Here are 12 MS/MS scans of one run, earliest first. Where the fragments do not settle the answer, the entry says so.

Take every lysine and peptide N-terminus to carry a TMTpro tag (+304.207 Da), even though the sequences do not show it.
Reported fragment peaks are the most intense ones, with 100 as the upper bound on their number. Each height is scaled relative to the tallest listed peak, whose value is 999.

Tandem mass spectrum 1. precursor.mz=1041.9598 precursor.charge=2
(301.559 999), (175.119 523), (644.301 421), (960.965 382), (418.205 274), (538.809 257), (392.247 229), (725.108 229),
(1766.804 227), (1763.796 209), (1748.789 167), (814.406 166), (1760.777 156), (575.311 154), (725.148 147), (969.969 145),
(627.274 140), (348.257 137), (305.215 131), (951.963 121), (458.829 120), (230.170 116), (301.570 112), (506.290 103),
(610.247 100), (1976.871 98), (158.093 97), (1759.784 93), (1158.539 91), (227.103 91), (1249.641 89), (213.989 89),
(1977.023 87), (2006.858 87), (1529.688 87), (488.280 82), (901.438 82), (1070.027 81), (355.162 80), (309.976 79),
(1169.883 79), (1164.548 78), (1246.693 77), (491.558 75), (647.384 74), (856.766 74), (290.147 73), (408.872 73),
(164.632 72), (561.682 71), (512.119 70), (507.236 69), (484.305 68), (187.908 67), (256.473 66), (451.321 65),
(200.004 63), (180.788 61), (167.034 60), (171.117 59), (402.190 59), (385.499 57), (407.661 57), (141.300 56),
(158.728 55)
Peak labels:
  175.119 y1
  290.147 y2
  418.205 y3
  644.301 y5
  814.406 y7
  901.438 y8
  392.247 b1
  506.290 b2
  158.093 y1-NH3
  627.274 y5-NH3
  1158.539 y11-CH4SO
  488.280 b2-H2O
  575.311 b3-H3PO4
  355.162 int(PEQ)
  305.215 tag ion
Matches:
- SNS[Phospho]TSSM[Oxidation]SSGLPEQDR (prob. 70%)
- SNST[Phospho]SSM[Oxidation]SSGLPEQDR (prob. 5%)
- SNSTS[Phospho]SM[Oxidation]SSGLPEQDR (prob. 5%)
Source protein: Tyrosine-protein kinase ABL2 (Abl2, Q4JIM5)
Precursor neutral mass: 2081.905 Da

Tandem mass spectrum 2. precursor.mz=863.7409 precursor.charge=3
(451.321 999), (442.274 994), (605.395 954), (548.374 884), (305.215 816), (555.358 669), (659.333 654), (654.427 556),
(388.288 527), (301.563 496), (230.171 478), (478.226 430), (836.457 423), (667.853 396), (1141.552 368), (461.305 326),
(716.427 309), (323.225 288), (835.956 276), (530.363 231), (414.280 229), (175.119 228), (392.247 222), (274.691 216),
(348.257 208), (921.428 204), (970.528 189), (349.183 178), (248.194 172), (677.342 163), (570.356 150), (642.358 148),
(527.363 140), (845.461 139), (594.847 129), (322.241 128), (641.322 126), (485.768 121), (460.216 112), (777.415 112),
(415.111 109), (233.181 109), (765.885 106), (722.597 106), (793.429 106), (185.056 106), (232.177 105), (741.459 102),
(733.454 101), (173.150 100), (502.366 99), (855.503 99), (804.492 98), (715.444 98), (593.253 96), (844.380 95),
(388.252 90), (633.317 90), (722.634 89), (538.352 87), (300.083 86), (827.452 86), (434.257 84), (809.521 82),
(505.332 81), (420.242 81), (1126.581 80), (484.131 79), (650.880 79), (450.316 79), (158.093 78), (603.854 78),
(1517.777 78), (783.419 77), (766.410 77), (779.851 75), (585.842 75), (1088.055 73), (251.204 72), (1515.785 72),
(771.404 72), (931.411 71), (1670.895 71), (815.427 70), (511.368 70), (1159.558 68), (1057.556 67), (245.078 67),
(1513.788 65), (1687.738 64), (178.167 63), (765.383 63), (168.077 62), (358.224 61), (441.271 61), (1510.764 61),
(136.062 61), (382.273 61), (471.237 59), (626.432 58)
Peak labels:
  451.321 y1
  548.374 y2
  274.691 y2 2+
  605.395 y3
  733.454 y4
  804.492 y5
  442.274 b1
  555.358 b2
  654.427 b3
  741.459 b4
  855.503 b5
  970.528 b6
  485.768 b6 2+
  1057.556 b7
  530.363 y2-H2O
  715.444 y4-H2O
  716.427 y4-NH3
  1126.581 b8-H2O
  779.851 b12-H3PO4 2+
  1687.738 b13-H3PO4
  844.380 b13-H3PO4 2+
  414.280 a1
  527.363 a2
  626.432 a3
  305.215 tag ion
Matches:
- HIVSNDSSDS[Phospho]DDEAQGPK (prob. 50%)
- HIVSNDSS[Phospho]DSDDEAQGPK (prob. 35%)
- HIVSNDS[Phospho]SDSDDEAQGPK (prob. 10%)
Source protein: Cytosolic phospholipase A2 (Pla2g4a, P47713)
Precursor neutral mass: 2588.201 Da

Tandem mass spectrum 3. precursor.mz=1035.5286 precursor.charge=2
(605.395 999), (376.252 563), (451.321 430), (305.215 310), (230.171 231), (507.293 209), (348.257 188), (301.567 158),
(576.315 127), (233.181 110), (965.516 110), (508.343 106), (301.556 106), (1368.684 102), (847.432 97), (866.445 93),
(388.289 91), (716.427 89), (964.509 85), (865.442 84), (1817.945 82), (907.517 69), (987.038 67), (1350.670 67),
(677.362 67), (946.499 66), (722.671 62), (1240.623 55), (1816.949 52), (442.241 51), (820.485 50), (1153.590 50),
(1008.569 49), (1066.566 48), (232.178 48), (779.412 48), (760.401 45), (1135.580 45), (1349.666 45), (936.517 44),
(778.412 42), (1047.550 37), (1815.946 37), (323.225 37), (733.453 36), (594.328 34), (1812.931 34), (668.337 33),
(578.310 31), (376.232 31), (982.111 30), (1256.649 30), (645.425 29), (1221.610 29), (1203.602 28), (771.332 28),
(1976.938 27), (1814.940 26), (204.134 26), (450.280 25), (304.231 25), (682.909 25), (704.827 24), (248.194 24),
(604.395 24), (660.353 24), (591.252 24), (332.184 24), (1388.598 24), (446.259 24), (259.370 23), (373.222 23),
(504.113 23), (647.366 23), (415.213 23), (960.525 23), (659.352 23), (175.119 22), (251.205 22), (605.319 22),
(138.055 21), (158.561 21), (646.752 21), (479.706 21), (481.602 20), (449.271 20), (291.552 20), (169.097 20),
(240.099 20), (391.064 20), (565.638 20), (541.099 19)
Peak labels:
  451.321 y1
  508.343 y2
  605.395 y3
  733.453 y4
  820.485 y5
  907.517 y6
  1008.569 y7
  376.252 b1
  507.293 b2
  594.328 b3
  716.427 y4-NH3
  576.315 b3-H2O
  677.362 b4-H3PO4
  778.412 b5-H3PO4
  865.442 b6-H3PO4
  964.509 b7-H3PO4
  348.257 a1
  305.215 tag ion
  866.445 b6-H3PO4 M+1
Matches:
- AMST[Phospho]TSVTSSQPGK (prob. 40%)
- AMSTTS[Phospho]VTSSQPGK (prob. 20%)
- AMSTT[Phospho]SVTSSQPGK (prob. 20%)
- AMS[Phospho]TTSVTSSQPGK (prob. 15%)
Source protein: Drebrin-like protein (Dbnl, Q62418)
Precursor neutral mass: 2069.043 Da

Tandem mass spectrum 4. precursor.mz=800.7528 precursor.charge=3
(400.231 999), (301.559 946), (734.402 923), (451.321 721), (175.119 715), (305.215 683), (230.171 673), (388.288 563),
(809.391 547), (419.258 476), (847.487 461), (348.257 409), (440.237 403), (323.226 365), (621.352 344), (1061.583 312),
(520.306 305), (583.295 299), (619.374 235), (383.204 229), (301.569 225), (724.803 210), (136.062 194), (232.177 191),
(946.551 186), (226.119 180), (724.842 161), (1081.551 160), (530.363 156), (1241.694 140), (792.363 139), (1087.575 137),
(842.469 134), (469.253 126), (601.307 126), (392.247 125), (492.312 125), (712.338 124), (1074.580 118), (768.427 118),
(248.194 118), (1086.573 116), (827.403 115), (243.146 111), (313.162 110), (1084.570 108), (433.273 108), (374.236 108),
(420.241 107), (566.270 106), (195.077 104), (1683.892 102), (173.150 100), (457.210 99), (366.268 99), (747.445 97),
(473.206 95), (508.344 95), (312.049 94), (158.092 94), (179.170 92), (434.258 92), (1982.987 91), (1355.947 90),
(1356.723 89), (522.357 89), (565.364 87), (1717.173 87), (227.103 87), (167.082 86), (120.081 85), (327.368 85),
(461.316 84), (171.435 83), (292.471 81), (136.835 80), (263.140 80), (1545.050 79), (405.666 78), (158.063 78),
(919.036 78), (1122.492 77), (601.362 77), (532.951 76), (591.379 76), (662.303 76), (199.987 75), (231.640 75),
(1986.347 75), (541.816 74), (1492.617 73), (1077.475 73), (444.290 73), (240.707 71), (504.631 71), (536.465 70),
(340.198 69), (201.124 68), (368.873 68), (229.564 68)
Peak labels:
  175.119 y1
  400.231 y3
  419.258 b1
  520.306 b2
  619.374 b3
  734.402 b4
  847.487 b5
  946.551 b6
  1061.583 b7
  747.445 b8 2+
  158.092 y1-NH3
  383.204 y3-NH3
  469.253 y4-H3PO4
  583.295 y5-H3PO4
  712.338 y6-H3PO4
  809.391 y7-H3PO4
  1241.694 y8-H3PO4
  621.352 y8-H3PO4 2+
  1356.723 y9-H3PO4
  1683.892 y12-H3PO4
  601.362 b3-H2O
  492.312 a2
  591.379 a3
  305.215 tag ion
Matches:
- NTVDIVDKPENS[Phospho]PQR (prob. 99%)
Molecular formula: C87[13C]14H169N24[15N]4O36P
Source protein: PHD finger protein 3 (Phf3, B2RQG2)
Precursor neutral mass: 2399.237 Da

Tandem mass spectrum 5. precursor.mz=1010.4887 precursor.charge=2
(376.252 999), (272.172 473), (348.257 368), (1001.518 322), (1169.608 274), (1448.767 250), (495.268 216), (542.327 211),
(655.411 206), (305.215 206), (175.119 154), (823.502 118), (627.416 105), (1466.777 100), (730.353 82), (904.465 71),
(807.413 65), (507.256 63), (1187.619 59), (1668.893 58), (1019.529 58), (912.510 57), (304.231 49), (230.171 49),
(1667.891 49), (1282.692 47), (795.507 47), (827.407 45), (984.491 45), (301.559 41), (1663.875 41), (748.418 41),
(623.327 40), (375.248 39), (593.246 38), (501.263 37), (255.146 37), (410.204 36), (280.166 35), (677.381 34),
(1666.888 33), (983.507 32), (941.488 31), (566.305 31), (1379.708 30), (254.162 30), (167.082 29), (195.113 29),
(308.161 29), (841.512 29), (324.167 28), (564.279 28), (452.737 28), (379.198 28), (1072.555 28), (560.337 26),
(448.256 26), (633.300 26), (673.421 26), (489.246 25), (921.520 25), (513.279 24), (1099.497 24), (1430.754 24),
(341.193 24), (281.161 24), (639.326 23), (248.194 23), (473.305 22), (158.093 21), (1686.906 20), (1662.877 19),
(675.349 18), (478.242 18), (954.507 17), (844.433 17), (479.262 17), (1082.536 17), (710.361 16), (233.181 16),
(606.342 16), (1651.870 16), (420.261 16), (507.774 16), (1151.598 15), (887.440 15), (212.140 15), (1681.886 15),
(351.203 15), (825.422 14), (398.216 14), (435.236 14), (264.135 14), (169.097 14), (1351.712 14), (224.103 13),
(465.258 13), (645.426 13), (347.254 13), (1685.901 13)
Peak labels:
  175.119 y1
  272.172 y2
  593.246 y5
  1099.497 y11
  376.252 b1
  473.305 b2
  158.093 y1-NH3
  254.162 y2-H2O
  255.146 y2-NH3
  341.193 y3-H3PO4
  398.216 y4-H3PO4
  495.268 y5-H3PO4
  566.305 y6-H3PO4
  623.327 y7-H3PO4
  710.361 y8-H3PO4
  807.413 y9-H3PO4
  904.465 y10-H3PO4
  452.737 y10-H3PO4 2+
  1001.518 y11-H3PO4
  501.263 y11-H3PO4 2+
  1072.555 y12-H3PO4
  1169.608 y13-H3PO4
  1282.692 y14-H3PO4
  542.327 b3-H3PO4
  655.411 b4-H3PO4
  823.502 b6-H3PO4
  348.257 a1
  169.097 int(PA)
  195.113 int(PP)
  379.198 int(PPPS)
  410.204 int(PPSGA)
  507.256 int(PPPSGA)
  305.215 tag ion
Matches:
- APS[Phospho]LPAPPPSGAPGS[Phospho]PR (prob. 99%)
Molecular formula: C77[13C]7H137N21[15N]2O30P2
Source protein: Ankyrin repeat domain 34A (Ankrd34a, B2RW11)
Precursor neutral mass: 2018.963 Da

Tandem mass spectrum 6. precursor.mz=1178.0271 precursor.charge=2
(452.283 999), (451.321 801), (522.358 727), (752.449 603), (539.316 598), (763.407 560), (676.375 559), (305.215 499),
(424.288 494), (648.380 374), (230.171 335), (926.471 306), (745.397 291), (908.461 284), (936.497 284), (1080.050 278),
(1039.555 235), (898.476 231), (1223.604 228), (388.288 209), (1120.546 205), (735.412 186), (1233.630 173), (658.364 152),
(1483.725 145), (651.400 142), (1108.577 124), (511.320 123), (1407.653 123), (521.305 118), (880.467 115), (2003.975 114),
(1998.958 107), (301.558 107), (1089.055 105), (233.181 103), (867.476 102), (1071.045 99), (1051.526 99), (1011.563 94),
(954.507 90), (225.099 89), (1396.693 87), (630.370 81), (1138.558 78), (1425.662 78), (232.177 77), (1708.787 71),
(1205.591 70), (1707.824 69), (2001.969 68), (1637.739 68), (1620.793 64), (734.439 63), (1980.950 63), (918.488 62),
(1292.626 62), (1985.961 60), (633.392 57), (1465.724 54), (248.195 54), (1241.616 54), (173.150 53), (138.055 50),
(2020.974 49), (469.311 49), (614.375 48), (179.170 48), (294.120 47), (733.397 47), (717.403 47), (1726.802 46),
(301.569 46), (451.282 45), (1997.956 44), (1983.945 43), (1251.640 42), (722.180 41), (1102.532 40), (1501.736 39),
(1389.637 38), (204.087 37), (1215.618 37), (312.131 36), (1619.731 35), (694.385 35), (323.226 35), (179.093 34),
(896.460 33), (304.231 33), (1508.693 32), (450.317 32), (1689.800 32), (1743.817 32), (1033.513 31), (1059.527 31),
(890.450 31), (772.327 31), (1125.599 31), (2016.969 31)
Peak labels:
  451.321 y1
  522.358 y2
  651.400 y3
  752.449 y4
  867.476 y5
  452.283 b1
  539.316 b2
  676.375 b3
  763.407 b4
  926.471 b5
  1039.555 b6
  633.392 y3-H2O
  734.439 y4-H2O
  936.497 y6-H3PO4
  1051.526 y7-H3PO4
  521.305 b2-H2O
  658.364 b3-H2O
  745.397 b4-H2O
  908.461 b5-H2O
  1108.577 b7-H3PO4
  1223.604 b8-H3PO4
  424.288 a1
  511.320 a2
  648.380 a3
  735.412 a4
  898.476 a5
  1011.563 a6
  225.099 int(SH)
  294.120 int(SHS-H2O)
  312.131 int(SHS)
  305.215 tag ion
Matches:
- FSHSYLS[Phospho]DS[Phospho]DTEAK (prob. 98%)
Molecular formula: C84[13C]14H151N19[15N]4O39P2
Source protein: Unconventional myosin-XVIIIa (Myo18a, Q9JMH9)
Precursor neutral mass: 2354.040 Da

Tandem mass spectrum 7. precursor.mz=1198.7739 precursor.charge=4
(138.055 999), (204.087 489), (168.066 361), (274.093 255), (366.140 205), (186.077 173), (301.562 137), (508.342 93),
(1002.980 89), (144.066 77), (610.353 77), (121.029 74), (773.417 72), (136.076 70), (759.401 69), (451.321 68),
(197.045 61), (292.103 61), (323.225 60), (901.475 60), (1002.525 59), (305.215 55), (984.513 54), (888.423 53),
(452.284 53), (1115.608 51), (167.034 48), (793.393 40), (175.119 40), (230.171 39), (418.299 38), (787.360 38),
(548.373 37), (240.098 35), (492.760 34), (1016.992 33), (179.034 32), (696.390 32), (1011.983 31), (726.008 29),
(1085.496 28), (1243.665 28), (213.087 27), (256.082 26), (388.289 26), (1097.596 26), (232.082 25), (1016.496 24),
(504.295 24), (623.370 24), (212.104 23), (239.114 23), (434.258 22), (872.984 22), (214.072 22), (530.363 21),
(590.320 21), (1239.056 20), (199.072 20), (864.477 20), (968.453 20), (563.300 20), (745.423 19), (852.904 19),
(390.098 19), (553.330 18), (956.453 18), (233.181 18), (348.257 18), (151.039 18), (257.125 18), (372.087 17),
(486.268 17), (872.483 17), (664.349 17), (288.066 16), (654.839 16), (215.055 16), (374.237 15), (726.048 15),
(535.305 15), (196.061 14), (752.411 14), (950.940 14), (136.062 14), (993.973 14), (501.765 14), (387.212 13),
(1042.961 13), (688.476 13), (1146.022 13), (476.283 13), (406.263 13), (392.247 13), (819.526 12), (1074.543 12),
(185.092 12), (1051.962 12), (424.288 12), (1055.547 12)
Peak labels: none made
Matches: no peptide assigned
Precursor neutral mass: 4791.066 Da

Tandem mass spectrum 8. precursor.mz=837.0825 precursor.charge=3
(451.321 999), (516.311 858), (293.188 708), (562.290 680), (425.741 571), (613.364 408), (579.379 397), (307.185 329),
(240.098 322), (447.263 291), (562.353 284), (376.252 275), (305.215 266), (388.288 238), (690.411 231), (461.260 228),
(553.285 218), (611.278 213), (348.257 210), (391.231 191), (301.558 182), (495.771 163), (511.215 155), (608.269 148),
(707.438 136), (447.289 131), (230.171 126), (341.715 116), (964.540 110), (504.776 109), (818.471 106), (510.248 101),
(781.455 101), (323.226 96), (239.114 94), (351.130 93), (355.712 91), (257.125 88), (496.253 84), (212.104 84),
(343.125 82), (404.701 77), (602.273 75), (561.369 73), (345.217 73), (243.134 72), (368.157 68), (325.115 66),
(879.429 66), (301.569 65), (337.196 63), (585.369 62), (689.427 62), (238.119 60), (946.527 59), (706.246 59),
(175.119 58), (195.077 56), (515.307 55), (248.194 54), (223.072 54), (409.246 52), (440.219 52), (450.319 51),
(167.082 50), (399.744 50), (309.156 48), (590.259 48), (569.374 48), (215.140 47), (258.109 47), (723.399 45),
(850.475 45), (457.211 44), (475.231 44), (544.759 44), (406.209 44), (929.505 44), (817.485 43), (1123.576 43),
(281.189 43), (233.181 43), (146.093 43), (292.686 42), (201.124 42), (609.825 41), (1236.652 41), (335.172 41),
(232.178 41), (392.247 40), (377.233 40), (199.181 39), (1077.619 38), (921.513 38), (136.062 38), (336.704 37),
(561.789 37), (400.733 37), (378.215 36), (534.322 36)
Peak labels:
  451.321 y1
  579.379 y2
  707.438 y3
  964.540 y5
  1077.619 y6
  376.252 b1
  447.289 b2
  879.429 b6
  561.369 y2-H2O
  562.353 y2-NH3
  689.427 y3-H2O
  690.411 y3-NH3
  817.485 y4-H2O
  818.471 y4-NH3
  946.527 y5-H2O
  723.399 y10-H2O 2+
  516.311 b3-H3PO4
  613.364 b4-H3PO4
  781.455 b6-H3PO4
  348.257 a1
  305.215 tag ion
Matches:
- AAS[Phospho]PPAS[Phospho]ASDLIEQQQK (prob. 75%)
- AAS[Phospho]PPASAS[Phospho]DLIEQQQK (prob. 20%)
Source protein: Striatin-interacting protein 1 (Strip1, Q8C079)
Precursor neutral mass: 2508.226 Da

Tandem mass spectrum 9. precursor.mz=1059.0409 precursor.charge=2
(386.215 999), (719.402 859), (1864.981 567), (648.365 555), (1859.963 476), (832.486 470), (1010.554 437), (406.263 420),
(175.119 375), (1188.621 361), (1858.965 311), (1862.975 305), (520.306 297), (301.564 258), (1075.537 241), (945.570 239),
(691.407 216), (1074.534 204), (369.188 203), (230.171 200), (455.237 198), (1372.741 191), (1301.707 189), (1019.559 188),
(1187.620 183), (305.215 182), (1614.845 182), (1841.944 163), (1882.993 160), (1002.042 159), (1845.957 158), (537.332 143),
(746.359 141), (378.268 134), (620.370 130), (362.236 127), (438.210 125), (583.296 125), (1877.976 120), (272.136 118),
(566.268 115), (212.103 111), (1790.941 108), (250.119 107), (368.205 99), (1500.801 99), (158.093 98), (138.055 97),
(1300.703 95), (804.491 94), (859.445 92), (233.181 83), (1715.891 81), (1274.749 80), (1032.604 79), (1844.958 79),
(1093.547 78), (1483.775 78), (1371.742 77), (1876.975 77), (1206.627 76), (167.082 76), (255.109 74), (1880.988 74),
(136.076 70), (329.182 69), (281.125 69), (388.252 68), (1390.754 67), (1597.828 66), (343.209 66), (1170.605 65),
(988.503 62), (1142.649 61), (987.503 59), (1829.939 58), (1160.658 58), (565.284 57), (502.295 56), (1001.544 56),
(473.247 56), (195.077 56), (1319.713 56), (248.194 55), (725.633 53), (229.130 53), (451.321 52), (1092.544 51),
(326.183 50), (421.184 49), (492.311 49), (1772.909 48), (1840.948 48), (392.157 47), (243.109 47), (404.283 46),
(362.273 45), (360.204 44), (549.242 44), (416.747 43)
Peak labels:
  175.119 y1
  386.215 y3
  406.263 b1
  520.306 b2
  648.365 b3
  719.402 b4
  832.486 b5
  945.570 b6
  1032.604 b7
  1160.658 b8
  158.093 y1-NH3
  272.136 y2-NH3
  368.205 y3-H2O
  369.188 y3-NH3
  455.237 y4-H3PO4
  583.296 y5-H3PO4
  746.359 y6-H3PO4
  859.445 y7-H3PO4
  987.503 y8-H3PO4
  1074.534 y9-H3PO4
  1187.620 y10-H3PO4
  1300.703 y11-H3PO4
  1371.742 y12-H3PO4
  502.295 b2-H2O
  1142.649 b8-H2O
  378.268 a1
  492.311 a2
  620.370 a3
  691.407 a4
  804.491 a5
  212.103 int(PN)
  243.109 int(NQ)
  329.182 int(LSQ)
  136.076 Imm-Y
  305.215 tag ion
  988.503 y8-H3PO4 M+1
  1075.537 y9-H3PO4 M+1
Matches:
- TNQAILSQLYQS[Phospho]PNR (prob. 99%)
Molecular formula: C82[13C]7H147N24[15N]2O31P
Source protein: ELAV-like protein 2 (Elavl2, Q60899)
Precursor neutral mass: 2116.067 Da

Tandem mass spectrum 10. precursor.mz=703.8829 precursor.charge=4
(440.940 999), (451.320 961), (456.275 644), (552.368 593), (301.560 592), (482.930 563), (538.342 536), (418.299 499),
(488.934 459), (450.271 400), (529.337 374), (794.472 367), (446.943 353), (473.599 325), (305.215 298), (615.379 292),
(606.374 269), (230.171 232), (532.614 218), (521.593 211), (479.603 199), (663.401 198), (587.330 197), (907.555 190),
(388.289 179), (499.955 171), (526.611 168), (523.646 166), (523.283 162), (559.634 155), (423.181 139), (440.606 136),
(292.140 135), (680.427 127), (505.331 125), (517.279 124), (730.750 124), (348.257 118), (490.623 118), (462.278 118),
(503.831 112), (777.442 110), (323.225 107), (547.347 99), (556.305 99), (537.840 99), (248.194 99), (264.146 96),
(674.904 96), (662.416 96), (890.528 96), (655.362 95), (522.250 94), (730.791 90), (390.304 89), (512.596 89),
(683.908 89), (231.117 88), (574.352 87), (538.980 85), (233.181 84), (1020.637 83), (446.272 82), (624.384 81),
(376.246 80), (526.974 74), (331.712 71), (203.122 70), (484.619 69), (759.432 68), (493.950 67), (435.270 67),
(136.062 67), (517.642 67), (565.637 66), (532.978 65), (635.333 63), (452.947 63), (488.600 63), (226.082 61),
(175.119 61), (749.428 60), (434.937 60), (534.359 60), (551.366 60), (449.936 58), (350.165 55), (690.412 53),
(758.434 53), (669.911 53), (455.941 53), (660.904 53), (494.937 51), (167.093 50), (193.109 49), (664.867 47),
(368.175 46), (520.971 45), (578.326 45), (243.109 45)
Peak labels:
  451.320 y1
  552.368 y2
  680.427 y3
  794.472 y4
  907.555 y5
  1020.637 y6
  418.299 b1
  505.331 b2
  521.593 b8 3+
  534.359 y2-H2O
  662.416 y3-H2O
  663.401 y3-NH3
  331.712 y3-H2O 2+
  777.442 y4-NH3
  890.528 y5-NH3
  574.352 b3-H3PO4
  503.831 b4-H3PO4 2+
  587.330 b5-H3PO4 2+
  390.304 a1
  292.140 int(PGH)
  368.175 int(HMV)
  423.181 int(PGHM)
  522.250 int(PGHMV)
  635.333 int(PGHMVI)
  305.215 tag ion
Matches:
- ISS[Phospho]KS[Phospho]PGHMVILNQTK (prob. 95%)
Molecular formula: C99[13C]21H207N25[15N]6O38P2S
Source protein: SAFB-like transcription modulator (Sltm, Q8CH25)
Precursor neutral mass: 2811.502 Da

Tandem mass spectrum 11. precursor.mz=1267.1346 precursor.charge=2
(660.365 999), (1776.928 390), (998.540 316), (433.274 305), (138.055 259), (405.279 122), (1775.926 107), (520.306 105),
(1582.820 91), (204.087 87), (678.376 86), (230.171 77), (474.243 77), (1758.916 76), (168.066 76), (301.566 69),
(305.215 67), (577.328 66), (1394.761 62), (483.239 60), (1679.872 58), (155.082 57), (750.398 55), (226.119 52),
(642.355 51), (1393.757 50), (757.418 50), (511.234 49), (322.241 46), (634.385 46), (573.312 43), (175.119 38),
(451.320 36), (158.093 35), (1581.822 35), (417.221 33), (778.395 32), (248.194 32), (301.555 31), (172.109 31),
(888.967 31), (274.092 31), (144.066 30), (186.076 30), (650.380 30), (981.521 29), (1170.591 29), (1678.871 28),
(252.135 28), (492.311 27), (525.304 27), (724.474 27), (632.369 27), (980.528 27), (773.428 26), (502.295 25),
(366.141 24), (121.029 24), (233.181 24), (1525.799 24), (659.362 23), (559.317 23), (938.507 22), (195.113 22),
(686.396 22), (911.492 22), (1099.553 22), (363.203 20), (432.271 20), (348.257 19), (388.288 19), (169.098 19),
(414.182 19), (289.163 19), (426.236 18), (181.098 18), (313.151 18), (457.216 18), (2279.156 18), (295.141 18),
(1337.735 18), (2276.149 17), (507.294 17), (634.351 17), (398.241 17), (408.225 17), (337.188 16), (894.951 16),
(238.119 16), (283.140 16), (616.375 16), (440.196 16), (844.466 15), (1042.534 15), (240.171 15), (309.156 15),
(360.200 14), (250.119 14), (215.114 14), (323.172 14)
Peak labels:
  175.119 y1
  289.163 y3
  360.200 y4
  417.221 y5
  474.243 y6
  573.312 y7
  686.396 y8
  773.428 y9
  844.466 y10
  998.540 y12
  1393.757 y17
  1581.822 y19
  1678.871 y20
  1775.926 y21
  433.274 b1
  520.306 b2
  577.328 b3
  158.093 y1-NH3
  215.114 y2-NH3
  457.216 y6-NH3
  980.528 y12-H2O
  981.521 y12-NH3
  502.295 b2-H2O
  559.317 b3-H2O
  660.365 b4-H3PO4
  757.418 b5-H3PO4
  911.492 b7-H3PO4
  1042.534 b8-H3PO4
  1099.553 b9-H3PO4
  1170.591 b10-H3PO4
  405.279 a1
  492.311 a2
  155.082 int(PG)
  169.098 int(AP)
  195.113 int(PP)
  226.119 int(GAP)
  252.135 int(PPG)
  283.140 int(GAPG)
  313.151 int(PGAS)
  414.182 int(PGMGA)
  426.236 int(PGASI)
  440.196 int(PPGMG)
  511.234 int(PPGMGA)
  525.304 int(PGASIV)
  305.215 tag ion
  1394.761 y17 M+1
Matches:
- QSGT[Phospho]PPGMGAPGIPGASIVGGAGGR (prob. 99%)
Molecular formula: C98[13C]7H175N30[15N]2O36PS
Source protein: RAB11-binding protein RELCH (Relch, Q148V7)
Precursor neutral mass: 2532.255 Da

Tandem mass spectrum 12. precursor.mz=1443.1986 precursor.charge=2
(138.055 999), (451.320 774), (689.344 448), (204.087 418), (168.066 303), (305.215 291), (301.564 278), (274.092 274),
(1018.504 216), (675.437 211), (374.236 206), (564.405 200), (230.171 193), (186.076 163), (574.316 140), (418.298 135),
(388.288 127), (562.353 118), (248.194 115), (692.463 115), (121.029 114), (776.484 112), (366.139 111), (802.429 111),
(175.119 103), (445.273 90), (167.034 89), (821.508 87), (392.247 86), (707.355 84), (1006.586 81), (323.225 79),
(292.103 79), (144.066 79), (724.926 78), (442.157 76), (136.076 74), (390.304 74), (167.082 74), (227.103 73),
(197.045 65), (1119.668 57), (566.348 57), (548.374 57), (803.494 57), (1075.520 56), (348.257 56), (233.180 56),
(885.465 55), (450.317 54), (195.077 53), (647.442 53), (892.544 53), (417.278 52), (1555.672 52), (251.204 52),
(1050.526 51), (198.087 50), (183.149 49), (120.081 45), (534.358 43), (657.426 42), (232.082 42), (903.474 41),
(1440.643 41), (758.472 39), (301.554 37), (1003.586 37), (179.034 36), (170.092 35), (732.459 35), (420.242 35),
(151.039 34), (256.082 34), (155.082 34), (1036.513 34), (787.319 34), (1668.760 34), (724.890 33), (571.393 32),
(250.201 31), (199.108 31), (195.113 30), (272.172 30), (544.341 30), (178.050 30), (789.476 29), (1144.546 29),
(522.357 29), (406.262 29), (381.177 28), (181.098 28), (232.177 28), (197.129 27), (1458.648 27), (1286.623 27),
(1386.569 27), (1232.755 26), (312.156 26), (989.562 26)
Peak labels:
  451.320 y1
  564.405 y2
  692.463 y3
  821.508 y4
  892.544 y5
  1006.586 y6
  1119.668 y7
  1232.755 y8
  885.465 y13 2+
  787.319 b4
  675.437 y3-NH3
  803.494 y4-H2O
  989.562 y6-NH3
  445.273 b2-H3PO4
  574.316 b3-H3PO4
  689.344 b4-H3PO4
  802.429 b5-H3PO4
  903.474 b6-H3PO4
  1018.504 b7-H3PO4
  1075.520 b8-H3PO4
  1440.643 b11-H3PO4
  1555.672 b12-H3PO4
  1668.760 b13-H3PO4
  136.076 Imm-Y
  305.215 tag ion
Matches:
- S[Phospho]AEDLTDGSYDDILNAEQLK (prob. 99%)
Molecular formula: C108[13C]14H196N25[15N]4O48P
Source protein: Armadillo repeat-containing protein 10 (Armc10, Q9D0L7)
Precursor neutral mass: 2884.383 Da

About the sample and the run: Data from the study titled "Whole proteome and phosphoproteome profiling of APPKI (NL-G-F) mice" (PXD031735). Sample origin: Mus musculus. Brains lysed, digested, labeled with 16 TMT tags and pooled; basic pH RP fractionation, 95% phosphopeptide enrichment and 5% whole proteome; nano-LC 2.5 h (proteome) or 4 h (phospho) gradient on Q Exactive HF. The digestion used trypsin. Peptides were fragmented with HCD and the spectra were recorded on Q Exactive HF.